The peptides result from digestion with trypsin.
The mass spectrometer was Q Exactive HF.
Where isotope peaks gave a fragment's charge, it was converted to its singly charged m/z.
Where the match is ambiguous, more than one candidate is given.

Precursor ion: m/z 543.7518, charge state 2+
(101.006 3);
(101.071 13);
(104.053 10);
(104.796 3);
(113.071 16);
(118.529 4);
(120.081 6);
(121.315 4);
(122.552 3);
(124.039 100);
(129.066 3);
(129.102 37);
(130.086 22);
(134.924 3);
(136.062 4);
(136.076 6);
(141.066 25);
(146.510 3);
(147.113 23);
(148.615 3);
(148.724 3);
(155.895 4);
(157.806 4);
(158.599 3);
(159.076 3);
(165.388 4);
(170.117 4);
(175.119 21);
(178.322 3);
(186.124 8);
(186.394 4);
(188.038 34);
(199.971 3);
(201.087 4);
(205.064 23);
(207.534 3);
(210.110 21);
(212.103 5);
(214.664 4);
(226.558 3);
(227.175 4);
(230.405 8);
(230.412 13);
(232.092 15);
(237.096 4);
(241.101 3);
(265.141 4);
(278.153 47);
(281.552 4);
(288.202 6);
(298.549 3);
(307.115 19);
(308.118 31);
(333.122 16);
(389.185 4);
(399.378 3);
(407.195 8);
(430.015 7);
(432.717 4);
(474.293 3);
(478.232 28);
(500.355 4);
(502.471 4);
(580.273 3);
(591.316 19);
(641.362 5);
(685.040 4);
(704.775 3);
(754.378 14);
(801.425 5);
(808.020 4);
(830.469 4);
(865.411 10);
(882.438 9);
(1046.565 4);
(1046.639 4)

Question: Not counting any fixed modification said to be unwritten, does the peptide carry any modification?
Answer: Yes, this peptide carries oxidation on M2.

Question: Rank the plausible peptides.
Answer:
  GM[Oxidation]QYLAEMK, secure, 99%

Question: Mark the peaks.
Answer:
147.113,y1 +K
278.153,y2 +M
407.195,y3 +E
478.232,y4 +A
591.316,y5 +L
754.378,y6 +Y
882.438,y7 +Q
205.064,b2 +GM[Oxidation]
333.122,b3 +Q
129.102,y1-H2O
130.086,y1-NH3
389.185,y3-H2O
865.411,y7-NH3
432.717,y7-H2O^2
141.066,b2-CH4SO
101.071,imm Q
104.053,imm M
136.076,imm Y

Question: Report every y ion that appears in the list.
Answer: y1, y2, y3, y4, y5, y6 and y7.

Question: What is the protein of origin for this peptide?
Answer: Proto-oncogene tyrosine-protein kinase receptor Ret (Ret, P35546), residues 862 to 870.

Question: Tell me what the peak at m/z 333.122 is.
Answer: The m/z 333.122 peak is b3, meaning the first 3 residues (GMQ), charge 1+.

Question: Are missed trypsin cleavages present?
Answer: Missed cleavages: none.